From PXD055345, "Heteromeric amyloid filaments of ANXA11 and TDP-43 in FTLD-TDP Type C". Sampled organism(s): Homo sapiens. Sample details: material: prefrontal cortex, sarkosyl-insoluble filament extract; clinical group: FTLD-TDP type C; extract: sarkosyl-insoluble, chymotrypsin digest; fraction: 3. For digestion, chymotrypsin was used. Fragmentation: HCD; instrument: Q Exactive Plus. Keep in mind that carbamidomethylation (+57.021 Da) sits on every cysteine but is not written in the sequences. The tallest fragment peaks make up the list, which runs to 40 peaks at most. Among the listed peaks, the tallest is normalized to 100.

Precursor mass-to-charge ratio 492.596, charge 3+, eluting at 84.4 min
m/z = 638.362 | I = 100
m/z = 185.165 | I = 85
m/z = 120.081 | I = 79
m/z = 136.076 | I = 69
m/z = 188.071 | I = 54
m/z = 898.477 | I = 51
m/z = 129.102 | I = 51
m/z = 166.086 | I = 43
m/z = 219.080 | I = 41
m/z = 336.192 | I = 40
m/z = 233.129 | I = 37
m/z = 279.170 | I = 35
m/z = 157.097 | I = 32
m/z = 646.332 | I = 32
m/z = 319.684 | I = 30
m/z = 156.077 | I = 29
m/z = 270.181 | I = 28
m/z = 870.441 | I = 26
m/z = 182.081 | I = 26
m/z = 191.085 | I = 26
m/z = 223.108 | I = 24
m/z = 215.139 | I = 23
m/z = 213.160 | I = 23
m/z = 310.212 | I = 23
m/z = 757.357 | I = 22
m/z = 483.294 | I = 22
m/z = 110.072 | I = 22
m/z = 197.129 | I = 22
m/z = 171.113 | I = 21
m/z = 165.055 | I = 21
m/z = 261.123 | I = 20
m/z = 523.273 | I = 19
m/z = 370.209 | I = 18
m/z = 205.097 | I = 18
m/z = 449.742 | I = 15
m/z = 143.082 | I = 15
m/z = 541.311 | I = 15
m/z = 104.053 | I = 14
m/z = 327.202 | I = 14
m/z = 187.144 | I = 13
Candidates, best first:
1. VLSMFPYPSGKLH 99%
Mods: none
Molecular formula: C70H106N16O17S
Calculated mass: 1474.7643 Da
Intensity explained: 55%
Protein: Leucine--tRNA ligase, mitochondrial (LARS2, Q15031)
Protein's organism: Homo sapiens
Cleavage: one end was not made by the enzyme
Ions assigned: [(638.362, "y6"), (185.165, "a2"), (120.081, "immonium F"), (136.076, "immonium Y"), (898.477, "y8"), (219.080, "internal SM"), (233.129, "internal PY-CO"), (319.684, "y6^2"), (156.077, "y1"), (191.085, "internal SM-CO"), (213.160, "b2"), (483.294, "internal PSGKL"), (110.072, "immonium H"), (261.123, "internal PY"), (523.273, "y9^2"), (370.209, "internal PSGK"), (449.742, "y8^2"), (541.311, "y5"), (104.053, "immonium M")]